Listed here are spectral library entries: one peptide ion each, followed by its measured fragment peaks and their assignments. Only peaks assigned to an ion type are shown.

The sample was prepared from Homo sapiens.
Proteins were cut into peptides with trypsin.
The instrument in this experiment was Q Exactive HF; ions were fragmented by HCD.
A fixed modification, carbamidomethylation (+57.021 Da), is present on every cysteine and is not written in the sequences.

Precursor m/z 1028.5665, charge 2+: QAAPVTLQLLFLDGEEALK
    147.11|316 = y1
    169.13|377 = PV-28 internal
    197.13|358 = PV internal
    200.10|630 = b2
    201.12|246 = VT internal
    215.14|247 = TL internal
    242.15|213 = LQ internal
    271.14|655 = b3
    280.17|291 = PVT-18 internal
    298.18|328 = PVT internal
    646.34|688 = y6
    761.36|412 = y7
    874.45|506 = y8
    1021.52|999 = y9
    1134.61|652 = y10
    1247.70|600 = y11
    1358.71|361 = y12-17
    1375.75|478 = y12
    1488.81|406 = y13
    1589.90|544 = y14
    1786.03|702 = y16
Chance of being right: 98%

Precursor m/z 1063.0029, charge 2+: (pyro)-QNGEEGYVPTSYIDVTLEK
    147.11|145 = y1
    197.13|173 = VP internal
    201.12|175 = VT internal
    226.08|139 = b2
    283.10|112 = b3
    316.11|114 = GEE internal
    395.12|121 = b4-17
    412.15|278 = b4
    490.29|112 = y4
    541.19|215 = b5
    580.20|124 = b6-18
    581.19|111 = b6-17
    598.21|552 = b6
    677.31|137 = PTSYID internal
    1067.55|107 = y9
    1265.66|999 = y11
    1364.73|274 = y12
Chance of being right: 99%

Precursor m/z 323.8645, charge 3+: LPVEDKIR
    70.07|380 = immonium P
    72.08|404 = immonium V
    84.04|31 = immonium E-18
    84.08|77 = immonium K-17
    86.10|999 = immonium L/I
    158.09|24 = y1-17
    169.13|174 = PV-28 internal
    175.12|154 = y1
    197.13|72 = PV internal
    201.12|41 = VE-28 internal
    229.12|25 = VE internal
    286.17|76 = y7^3+
    288.20|92 = y2
    380.22|54 = y6^2+
    428.75|127 = y7^2+
    514.30|31 = y4-17
    531.33|58 = y4
    660.37|191 = y5
    759.44|98 = y6
Chance of being right: 99%

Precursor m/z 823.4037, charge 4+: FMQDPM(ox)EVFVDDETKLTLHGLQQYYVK
    244.09|310 = QD internal
    246.18|150 = y2
    251.12|999 = a2
    279.12|221 = b2
    375.13|123 = MQD internal
    409.24|146 = y3
    522.20|157 = b4
    568.29|115 = y9^2+
    700.36|111 = y5
    766.39|104 = y19^3+
    828.43|140 = y6
    910.99|105 = y15^2+
    968.53|140 = y16^2+
    998.52|556 = y8
    1026.03|503 = y17^2+
    1075.56|307 = y18^2+
    1076.06|484 = y18^2+ isotope
    1135.59|381 = y9
    1149.10|809 = y19^2+
    1248.67|202 = y10
    1349.73|236 = y11
    1462.82|153 = y12
Chance of being right: 98%